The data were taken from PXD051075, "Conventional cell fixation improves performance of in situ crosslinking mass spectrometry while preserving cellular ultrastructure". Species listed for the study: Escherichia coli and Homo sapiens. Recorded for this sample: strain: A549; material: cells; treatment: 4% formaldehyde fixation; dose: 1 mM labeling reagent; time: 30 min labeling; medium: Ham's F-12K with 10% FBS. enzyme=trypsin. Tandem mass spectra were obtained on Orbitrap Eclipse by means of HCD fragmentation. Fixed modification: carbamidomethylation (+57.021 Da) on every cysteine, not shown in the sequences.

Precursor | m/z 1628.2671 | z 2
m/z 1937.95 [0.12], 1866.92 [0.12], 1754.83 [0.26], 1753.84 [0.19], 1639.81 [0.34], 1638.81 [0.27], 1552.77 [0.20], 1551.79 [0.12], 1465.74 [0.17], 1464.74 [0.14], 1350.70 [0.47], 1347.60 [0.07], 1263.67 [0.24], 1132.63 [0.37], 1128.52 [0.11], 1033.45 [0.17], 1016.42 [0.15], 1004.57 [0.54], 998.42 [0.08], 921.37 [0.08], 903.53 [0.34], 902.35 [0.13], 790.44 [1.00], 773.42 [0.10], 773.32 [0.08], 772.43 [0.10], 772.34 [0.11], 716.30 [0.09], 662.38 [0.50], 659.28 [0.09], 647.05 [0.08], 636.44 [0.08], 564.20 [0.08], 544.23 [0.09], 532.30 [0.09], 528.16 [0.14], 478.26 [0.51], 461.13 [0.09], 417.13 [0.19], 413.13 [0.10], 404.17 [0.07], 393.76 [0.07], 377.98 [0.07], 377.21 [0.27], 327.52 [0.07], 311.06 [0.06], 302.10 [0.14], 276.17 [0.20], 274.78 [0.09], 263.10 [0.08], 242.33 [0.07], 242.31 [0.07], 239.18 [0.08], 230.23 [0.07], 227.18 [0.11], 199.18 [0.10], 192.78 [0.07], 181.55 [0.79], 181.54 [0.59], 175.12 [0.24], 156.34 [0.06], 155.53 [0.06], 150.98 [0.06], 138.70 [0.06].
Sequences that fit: {"LLEDGEDFNLGDALDSSNSMQTIQK(prop)TTTR": "90%"}
Modified residues: propionylation on K25
Calculated mass: 3254.5249 Da
Cleavages seen: 20 of 28
Protein: Keratin, type I cytoskeletal 18 (KRT18, P05783)
Position in protein: 383-411
Organism: Homo sapiens
Neutral mass: 3254.520 Da
Order taken from the database: E3-D7, F8-N9, L10-D12
Ion assignments: y6 at 790.44, y8 at 1004.57, y4 at 478.26, y5 at 662.38, y11 at 1350.70, y9 at 1132.63, y14 isotope at 1639.81, y7 at 903.53, y3 at 377.21, y14 at 1638.81, y15 isotope at 1754.83, y10 at 1263.67, y1 at 175.12, y2 at 276.17, internal-DGED at 417.13, y15 at 1753.84, b9 at 1033.45, y12 isotope at 1465.74, b9-NH3 at 1016.42, internal-EDG at 302.10, y12 at 1464.74, y13 at 1551.79, y16 at 1866.92, y17 at 1937.95, b2 at 227.18, b7 at 772.34, b10-H2O at 1128.52, y6-NH3 at 773.42, a2 at 199.18, y6-H2O at 772.43, internal-DF at 263.10